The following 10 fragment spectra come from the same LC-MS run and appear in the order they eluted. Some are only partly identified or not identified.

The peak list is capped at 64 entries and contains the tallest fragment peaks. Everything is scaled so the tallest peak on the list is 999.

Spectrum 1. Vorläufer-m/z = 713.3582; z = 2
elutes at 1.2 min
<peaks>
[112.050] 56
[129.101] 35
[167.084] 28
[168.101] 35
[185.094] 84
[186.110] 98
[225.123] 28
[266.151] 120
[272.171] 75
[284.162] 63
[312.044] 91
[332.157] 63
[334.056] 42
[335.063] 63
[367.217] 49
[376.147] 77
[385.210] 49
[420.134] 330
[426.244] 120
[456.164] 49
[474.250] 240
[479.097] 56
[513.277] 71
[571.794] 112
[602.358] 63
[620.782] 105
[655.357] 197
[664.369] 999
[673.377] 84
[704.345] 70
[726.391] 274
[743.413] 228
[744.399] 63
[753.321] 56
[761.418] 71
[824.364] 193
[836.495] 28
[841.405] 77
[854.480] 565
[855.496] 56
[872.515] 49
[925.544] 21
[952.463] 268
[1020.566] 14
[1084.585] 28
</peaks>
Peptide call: SRLS[Phospho]SAAAKPSVTA (prob. 0.45) or SRLSS[Phospho]AAAKPSVTA (prob. 0.30) or S[Phospho]RLSSAAAKPSVTA (prob. 0.10)
Localization is not certain.
Peak identities, assuming the first: 426.244 b4-H3PO4, 474.250 y5, 513.277 b5-H3PO4, 602.358 y6, 655.357 b7-H3PO4, 664.369 prec-H3PO4++, 673.377 y7, 704.345 prec-H2O++, 726.391 b8-H3PO4, 753.321 b7, 824.364 b8, 854.480 b9-H3PO4, 952.463 b9, 1084.585 y12-H3PO4

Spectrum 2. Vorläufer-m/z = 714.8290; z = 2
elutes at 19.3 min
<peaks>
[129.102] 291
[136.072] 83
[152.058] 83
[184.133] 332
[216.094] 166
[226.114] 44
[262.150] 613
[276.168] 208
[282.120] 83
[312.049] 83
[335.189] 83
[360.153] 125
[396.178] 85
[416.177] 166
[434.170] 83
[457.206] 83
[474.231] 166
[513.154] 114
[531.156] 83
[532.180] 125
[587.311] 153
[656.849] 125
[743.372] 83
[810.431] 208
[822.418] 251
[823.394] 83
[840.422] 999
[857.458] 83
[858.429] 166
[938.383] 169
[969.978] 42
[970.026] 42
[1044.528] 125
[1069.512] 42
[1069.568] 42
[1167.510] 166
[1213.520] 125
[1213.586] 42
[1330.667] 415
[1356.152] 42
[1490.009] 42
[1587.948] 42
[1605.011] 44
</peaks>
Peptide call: SQFKPS[Phospho]SLPDSR (prob. 0.50) or SQFKPSS[Phospho]LPDSR (prob. 0.50)
Localization is not certain.
Peak identities, assuming the first: 216.094 b2, 262.150 y2, 276.168 int FK, 360.153 y3-NH3, 457.206 y4-NH3, 474.231 y4, 587.311 y5, 743.372 y7-H3PO4, 840.422 y8-H3PO4, 857.458 b8-H3PO4, 938.383 y8, 1069.512 b10-H3PO4, 1167.510 b10

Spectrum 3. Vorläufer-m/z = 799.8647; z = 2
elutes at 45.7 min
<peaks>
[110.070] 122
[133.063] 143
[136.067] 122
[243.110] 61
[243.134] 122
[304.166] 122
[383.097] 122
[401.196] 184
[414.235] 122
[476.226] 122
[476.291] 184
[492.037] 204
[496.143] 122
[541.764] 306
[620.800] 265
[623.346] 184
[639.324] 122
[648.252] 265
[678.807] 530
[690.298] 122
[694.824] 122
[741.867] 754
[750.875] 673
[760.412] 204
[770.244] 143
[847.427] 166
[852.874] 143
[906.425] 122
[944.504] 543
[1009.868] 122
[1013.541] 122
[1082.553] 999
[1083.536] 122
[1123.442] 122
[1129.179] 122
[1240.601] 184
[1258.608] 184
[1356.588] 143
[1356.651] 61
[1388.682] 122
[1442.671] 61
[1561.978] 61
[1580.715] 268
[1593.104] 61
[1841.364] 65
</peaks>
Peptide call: LEGTSS[Phospho]PSHFTSLR (prob. 0.65) or LEGTS[Phospho]SPSHFTSLR (prob. 0.25) or LEGT[Phospho]SSPSHFTSLR (prob. 0.10)
Localization is not certain.
Peak identities, assuming the first: 110.070 H immonium, 243.134 b2, 401.196 b4, 476.291 y4, 623.346 y5, 678.807 y12++, 750.875 prec-H3PO4++, 760.412 y6, 847.427 y7, 944.504 y8, 1123.442 b10, 1258.608 y12-H3PO4, 1356.588 y12

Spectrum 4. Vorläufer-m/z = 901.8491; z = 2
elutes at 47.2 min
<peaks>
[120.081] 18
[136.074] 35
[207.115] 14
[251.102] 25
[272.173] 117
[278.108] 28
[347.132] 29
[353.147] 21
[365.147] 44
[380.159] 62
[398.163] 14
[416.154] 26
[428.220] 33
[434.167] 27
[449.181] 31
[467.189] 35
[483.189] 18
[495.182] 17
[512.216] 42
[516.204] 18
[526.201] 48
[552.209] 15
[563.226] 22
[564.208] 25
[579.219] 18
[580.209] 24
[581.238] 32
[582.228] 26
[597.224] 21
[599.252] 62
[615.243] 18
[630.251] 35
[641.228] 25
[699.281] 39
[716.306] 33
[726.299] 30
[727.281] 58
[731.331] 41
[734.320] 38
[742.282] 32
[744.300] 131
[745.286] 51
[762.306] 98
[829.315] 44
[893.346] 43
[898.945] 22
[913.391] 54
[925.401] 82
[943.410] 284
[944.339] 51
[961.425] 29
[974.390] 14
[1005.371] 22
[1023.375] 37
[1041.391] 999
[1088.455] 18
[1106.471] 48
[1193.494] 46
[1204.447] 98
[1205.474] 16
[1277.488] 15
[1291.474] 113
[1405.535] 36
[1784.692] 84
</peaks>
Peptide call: FSYNSYPDSTDSS[Phospho]PR (prob. 0.85) or FSYNSYPDSTDS[Phospho]SPR (prob. 0.10)
Localization is not certain.
Peak identities, assuming the first: 120.081 F immonium, 136.074 Y immonium, 207.115 a2, 251.102 int SY, 272.173 y2, 365.147 int SYN, 380.159 b3-H2O, 428.220 y4-H3PO4, 495.182 b4-NH3, 512.216 b4, 526.201 y4, 581.238 b5-H2O, 582.228 b5-NH3, 599.252 b5, 641.228 y5, 731.331 y7-H3PO4, 734.320 a6, 742.282 y6, 744.300 b6-H2O, 745.286 b6-NH3, 762.306 b6, 829.315 y7, 893.346 prec-NH3++, 943.410 y9-H3PO4, 944.339 y8, 974.390 b8, 1023.375 y9-H2O, 1041.391 y9, 1106.471 y10-H3PO4, 1193.494 y11-H3PO4, 1204.447 y10, 1277.488 b11, 1291.474 y11, 1405.535 y12

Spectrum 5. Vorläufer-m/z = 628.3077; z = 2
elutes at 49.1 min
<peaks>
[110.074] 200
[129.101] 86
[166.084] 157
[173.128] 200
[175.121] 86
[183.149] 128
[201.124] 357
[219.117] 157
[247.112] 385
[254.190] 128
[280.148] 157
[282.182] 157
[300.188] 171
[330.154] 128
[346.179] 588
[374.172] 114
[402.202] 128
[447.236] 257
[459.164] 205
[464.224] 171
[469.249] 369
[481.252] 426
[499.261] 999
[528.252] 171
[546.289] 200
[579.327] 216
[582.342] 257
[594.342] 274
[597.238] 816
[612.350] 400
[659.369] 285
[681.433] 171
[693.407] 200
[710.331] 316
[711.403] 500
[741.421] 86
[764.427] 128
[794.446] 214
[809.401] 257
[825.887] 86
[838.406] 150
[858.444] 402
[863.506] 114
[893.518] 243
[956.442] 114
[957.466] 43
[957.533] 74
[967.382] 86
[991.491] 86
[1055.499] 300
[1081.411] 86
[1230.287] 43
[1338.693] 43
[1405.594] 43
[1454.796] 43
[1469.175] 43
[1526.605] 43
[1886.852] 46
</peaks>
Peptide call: TVVM[Oxidation]VLPS[Phospho]SAR (prob. 0.50) or TVVM[Oxidation]VLPSS[Phospho]AR (prob. 0.50)
Localization is not certain.
Peak identities, assuming the first: 173.128 a2, 175.121 y1, 201.124 b2, 219.117 int VM[Oxidation]-CO, 247.112 int VM[Oxidation], 282.182 b3-H2O, 300.188 b3, 346.179 int VVM[Oxidation], 402.202 y4-H3PO4, 447.236 b4, 499.261 y5-H3PO4, 528.252 y9++, 546.289 b5, 579.327 prec-H3PO4++, 597.238 y5, 612.350 y6-H3PO4, 659.369 b6, 710.331 y6, 711.403 y7-H3PO4, 809.401 y7, 858.444 y8-H3PO4, 956.442 y8, 957.533 y9-H3PO4, 1055.499 y9

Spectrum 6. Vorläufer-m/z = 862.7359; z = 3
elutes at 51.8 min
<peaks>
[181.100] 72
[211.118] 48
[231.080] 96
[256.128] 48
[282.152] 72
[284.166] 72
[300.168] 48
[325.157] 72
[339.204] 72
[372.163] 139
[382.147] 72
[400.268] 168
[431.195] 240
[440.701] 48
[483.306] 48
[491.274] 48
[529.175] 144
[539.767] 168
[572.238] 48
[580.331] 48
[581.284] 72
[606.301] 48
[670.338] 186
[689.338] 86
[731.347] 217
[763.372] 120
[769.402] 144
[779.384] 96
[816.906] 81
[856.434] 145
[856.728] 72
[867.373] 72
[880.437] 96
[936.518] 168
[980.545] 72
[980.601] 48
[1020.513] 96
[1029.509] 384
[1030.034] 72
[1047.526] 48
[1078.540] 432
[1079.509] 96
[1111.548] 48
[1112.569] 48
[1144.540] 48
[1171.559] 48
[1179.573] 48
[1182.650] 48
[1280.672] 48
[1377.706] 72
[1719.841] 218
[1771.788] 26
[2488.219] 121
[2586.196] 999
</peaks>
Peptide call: S[Phospho]LTM[Oxidation]PAAVSPGTPTTPTTPTT[Phospho]PRK (prob. 0.65) or SLT[Phospho]M[Oxidation]PAAVSPGTPTTPTTPTT[Phospho]PRK (prob. 0.35)
Localization is not certain.
Peak identities, assuming the first: 256.128 int PGT, 284.166 b3-H3PO4, 339.204 int PAAV, 400.268 y3, 431.195 b4-H3PO4, 483.306 y4-H3PO4, 529.175 b4, 539.767 y9++, 581.284 y4, 689.338 y12++, 769.402 b8-H3PO4, 779.384 y6, 816.906 y15++, 856.434 b9-H3PO4, 856.728 prec-H2O+++, 867.373 b8, 880.437 y7, 1020.513 y20-H2O++, 1078.540 y9, 1111.548 b12-H3PO4, 1171.559 b23-H3PO4++, 1179.573 y10, 1182.650 y11-H3PO4, 1719.841 y16, 2586.196 prec

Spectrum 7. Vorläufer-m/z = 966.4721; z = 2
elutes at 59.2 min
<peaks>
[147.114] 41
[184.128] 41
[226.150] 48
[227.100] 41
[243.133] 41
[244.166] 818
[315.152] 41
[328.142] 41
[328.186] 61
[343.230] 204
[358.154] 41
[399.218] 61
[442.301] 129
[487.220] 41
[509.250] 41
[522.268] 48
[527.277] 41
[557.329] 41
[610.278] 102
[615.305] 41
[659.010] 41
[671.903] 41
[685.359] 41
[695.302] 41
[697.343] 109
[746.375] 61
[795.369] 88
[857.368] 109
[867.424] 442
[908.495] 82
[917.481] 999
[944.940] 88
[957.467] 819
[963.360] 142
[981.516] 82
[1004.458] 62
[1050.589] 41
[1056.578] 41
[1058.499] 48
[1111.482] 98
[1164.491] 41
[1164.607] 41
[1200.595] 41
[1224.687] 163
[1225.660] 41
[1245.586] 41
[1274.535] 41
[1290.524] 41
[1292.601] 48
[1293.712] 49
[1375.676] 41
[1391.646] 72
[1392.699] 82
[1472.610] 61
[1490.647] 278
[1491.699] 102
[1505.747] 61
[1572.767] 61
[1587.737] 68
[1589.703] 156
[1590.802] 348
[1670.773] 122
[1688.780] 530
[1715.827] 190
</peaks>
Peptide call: TPEVNS[Phospho]PAKEEIDVVPK (prob. 0.85) or T[Phospho]PEVNSPAKEEIDVVPK (prob. 0.10)
Localization is not certain.
Peak identities, assuming the first: 147.114 y1, 243.133 int EI, 244.166 y2, 328.186 int IDV, 343.230 y3, 442.301 y4, 557.329 y5, 610.278 b6-H3PO4, 746.375 b14-H3PO4++, 795.369 b14++, 867.424 y15++, 917.481 prec-H3PO4++, 957.467 prec-H2O++, 1004.458 b9, 1056.578 y9, 1224.687 y11, 1293.712 y12-H3PO4, 1472.610 b13-H2O, 1490.647 b13, 1505.747 y13, 1587.737 y14-NH3, 1589.703 b14, 1590.802 b15-H3PO4, 1670.773 b15-H2O, 1688.780 b15, 1715.827 y15-H2O

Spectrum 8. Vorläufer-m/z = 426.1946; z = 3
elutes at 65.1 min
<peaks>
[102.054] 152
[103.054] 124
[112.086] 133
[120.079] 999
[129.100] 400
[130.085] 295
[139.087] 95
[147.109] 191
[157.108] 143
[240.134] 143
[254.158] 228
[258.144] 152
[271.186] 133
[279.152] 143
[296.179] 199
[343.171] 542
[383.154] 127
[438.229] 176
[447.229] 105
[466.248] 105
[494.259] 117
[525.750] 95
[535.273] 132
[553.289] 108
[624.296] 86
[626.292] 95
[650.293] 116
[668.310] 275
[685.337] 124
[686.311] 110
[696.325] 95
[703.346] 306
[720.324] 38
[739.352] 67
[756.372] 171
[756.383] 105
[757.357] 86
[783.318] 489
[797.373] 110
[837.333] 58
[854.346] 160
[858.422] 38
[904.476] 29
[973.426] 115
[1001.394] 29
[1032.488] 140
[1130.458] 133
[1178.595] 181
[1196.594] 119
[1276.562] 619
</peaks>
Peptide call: RRS[Phospho]TSDAFEK (prob. 0.55) or RRST[Phospho]SDAFEK (prob. 0.25) or RRSTS[Phospho]DAFEK (prob. 0.20)
Localization is not certain.
Peak identities, assuming the first: 102.054 E immonium, 112.086 R-NH3 immonium, 120.079 F immonium, 129.100 y1-H2O, 130.085 y1-NH3, 157.108 b2++, 258.144 y2-H2O, 296.179 b2-NH3, 343.171 b6-H3PO4++, 383.154 b6-H2O++, 494.259 y4, 685.337 b6-H3PO4, 696.325 y6, 756.372 b7-H3PO4, 783.318 b6, 797.373 y7, 837.333 b7-NH3, 854.346 b7, 1032.488 b9-H3PO4, 1130.458 b9, 1276.562 prec

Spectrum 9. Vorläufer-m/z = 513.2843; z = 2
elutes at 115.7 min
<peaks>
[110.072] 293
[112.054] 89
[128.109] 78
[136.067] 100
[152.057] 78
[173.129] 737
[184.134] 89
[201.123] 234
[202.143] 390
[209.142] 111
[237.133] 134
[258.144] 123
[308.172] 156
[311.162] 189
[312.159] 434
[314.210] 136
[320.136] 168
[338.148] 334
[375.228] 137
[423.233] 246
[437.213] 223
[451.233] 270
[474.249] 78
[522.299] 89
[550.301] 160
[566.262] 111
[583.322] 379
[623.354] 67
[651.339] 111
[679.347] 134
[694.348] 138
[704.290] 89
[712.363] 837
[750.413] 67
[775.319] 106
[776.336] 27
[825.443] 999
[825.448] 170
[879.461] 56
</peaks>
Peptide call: SLIEAHVEK (prob. 0.99)
Peak identities: 110.072 H immonium, 173.129 a2, 201.123 b2, 209.142 int HV-CO, 237.133 int HV, 258.144 y2-H2O, 308.172 int AHV, 314.210 b3, 320.136 int EAH-H2O, 338.148 int EAH, 375.228 y3, 437.213 int EAHV, 451.233 int IEAH, 583.322 y5, 623.354 a6, 651.339 b6, 694.348 y6-H2O, 712.363 y6, 750.413 b7, 825.448 y7, 879.461 b8

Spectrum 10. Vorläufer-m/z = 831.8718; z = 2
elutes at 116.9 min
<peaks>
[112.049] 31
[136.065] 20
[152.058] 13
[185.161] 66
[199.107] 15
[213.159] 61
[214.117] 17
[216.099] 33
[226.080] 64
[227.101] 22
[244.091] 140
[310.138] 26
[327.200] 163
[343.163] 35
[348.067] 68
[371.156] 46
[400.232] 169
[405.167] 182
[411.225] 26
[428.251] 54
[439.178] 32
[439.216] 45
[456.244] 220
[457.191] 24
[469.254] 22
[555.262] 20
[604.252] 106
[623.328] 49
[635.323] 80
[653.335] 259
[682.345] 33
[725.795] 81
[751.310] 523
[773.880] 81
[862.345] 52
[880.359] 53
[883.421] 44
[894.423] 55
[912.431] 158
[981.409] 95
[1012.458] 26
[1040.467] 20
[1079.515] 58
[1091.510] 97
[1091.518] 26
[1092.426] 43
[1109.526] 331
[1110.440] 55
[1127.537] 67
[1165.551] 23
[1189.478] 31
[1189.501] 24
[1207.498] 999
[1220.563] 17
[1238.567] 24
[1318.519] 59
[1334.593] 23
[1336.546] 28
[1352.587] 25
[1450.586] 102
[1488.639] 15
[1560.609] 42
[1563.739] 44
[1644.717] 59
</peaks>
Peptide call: LVNEPETEPSS[Phospho]PQR (prob. 0.95) or LVNEPETEPS[Phospho]SPQR (prob. 0.05)
Localization is not certain.
Peak identities, assuming the first: 185.161 a2, 199.107 int EP-CO, 213.159 b2, 214.117 int VN, 216.099 int NE-CO, 226.080 int NE-H2O, 227.101 int EP, 244.091 int NE, 327.200 b3, 343.163 int VNE, 400.232 y3, 428.251 a4, 439.216 b4-NH3, 456.244 b4, 457.191 int EPET, 469.254 y4-H3PO4, 555.262 y10-H3PO4++, 604.252 y10++, 653.335 y6-H3PO4, 682.345 b6, 725.795 y12++, 751.310 y6, 862.345 y7-H2O, 880.359 y7, 883.421 y8-H3PO4, 894.423 b8-H2O, 912.431 b8, 981.409 y8, 1012.458 y9-H3PO4, 1092.426 y9-H2O, 1109.526 y10-H3PO4, 1110.440 y9, 1165.551 b11-H3PO4, 1189.478 y10-H2O, 1207.498 y10, 1238.567 y11-H3PO4, 1318.519 y11-H2O, 1336.546 y11, 1352.587 y12-H3PO4, 1450.586 y12, 1488.639 b13

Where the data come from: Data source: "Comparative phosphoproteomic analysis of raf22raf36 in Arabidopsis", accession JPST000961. The biological source of the sample is Arabidopsis thaliana. Phosphopeptide-enriched protein digests from Arabidopsis plants analysed by LC-MS/MS on a TripleTOF 5600. The proteins underwent trypsin digestion. The spectra were recorded on TripleTOF 5600.